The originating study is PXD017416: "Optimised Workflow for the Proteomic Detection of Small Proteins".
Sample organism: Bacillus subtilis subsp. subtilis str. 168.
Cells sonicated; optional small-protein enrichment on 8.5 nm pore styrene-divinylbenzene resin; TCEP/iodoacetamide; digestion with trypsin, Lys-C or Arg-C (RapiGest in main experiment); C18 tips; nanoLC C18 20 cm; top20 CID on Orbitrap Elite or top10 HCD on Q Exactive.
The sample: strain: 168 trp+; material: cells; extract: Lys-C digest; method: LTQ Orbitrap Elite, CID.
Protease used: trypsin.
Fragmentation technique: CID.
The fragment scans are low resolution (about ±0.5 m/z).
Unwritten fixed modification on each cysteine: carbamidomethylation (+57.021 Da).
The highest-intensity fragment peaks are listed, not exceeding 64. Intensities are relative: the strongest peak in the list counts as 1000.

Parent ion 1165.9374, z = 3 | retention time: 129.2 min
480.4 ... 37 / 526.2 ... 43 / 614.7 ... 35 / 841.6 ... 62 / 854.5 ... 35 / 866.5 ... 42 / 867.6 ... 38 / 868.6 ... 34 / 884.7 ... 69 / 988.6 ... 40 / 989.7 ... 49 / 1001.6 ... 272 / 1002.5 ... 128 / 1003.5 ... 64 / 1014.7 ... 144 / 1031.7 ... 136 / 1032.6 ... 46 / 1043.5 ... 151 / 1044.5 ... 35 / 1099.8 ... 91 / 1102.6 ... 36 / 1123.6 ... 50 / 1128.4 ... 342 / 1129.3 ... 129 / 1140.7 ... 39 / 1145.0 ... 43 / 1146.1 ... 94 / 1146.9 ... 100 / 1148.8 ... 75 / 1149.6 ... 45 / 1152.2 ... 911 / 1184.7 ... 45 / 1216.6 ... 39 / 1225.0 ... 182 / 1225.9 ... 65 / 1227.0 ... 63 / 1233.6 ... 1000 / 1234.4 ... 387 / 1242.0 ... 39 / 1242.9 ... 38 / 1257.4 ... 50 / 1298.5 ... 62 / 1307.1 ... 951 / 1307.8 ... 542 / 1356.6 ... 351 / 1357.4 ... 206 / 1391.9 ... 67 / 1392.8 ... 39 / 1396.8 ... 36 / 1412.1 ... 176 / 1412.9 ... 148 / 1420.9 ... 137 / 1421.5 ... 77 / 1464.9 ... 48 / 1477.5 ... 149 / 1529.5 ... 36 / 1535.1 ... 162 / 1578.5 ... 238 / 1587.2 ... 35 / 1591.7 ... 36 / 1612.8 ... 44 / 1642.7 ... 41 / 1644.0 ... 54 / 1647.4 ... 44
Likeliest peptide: [Carbamyl]-LGKSDLQVFPIGLGTNAVGGHNLYPNLNEETGK
Confidence: 40%
Other possibilities: none of these (prob. 60%)
Peak assignments: y9 = 1001.6, y12 = 1391.9, y19^2 = 1014.7, y20^2 = 1043.5, y21^2 = 1099.8, y22^2 = 1128.4, y23^2 = 1184.7, y24^2 = 1233.6, y25^2 = 1307.1, y26^2 = 1356.6, b8 = 884.7, b9 = 1031.7, b11 = 1242.0, b13 or y27-17^2 = 1412.1, y9+i = 1002.5, b9+i = 1032.6, b11+i = 1242.9, y12+i = 1392.8